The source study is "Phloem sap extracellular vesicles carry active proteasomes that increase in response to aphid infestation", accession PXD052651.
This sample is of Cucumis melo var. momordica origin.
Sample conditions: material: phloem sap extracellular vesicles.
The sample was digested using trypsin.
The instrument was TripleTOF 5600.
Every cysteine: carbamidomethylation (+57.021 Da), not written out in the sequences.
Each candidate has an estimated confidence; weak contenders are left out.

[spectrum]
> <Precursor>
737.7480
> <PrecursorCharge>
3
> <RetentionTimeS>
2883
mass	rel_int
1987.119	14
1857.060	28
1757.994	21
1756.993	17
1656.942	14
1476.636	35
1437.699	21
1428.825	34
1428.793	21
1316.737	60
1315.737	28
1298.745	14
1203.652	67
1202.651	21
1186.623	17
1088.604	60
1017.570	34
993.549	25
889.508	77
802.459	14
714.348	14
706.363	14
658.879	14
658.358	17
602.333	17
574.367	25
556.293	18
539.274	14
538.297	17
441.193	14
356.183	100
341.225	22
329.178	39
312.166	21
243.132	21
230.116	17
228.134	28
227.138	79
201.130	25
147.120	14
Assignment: (ac)-ALEVTQVLLNAQSIDATVRK 99%
Formula: C96H167N27O32; Precursor error: -2.2 ppm; Intensity explained: 52%; Bond coverage: 11 of 19
Peaks accounted for: 227.138 b(2), 228.134 QV internal, 230.116 TQ internal, 243.132 LE internal, 356.183 b(3), 538.297 b(5)-H2O, 556.293 b(5), 574.367 y(5), 889.508 y(8), 1017.570 y(9), 1088.604 y(10), 1202.651 y(11), 1315.737 y(12), 1428.825 y(13), 1756.993 y(16), 1757.994 y(16) 13C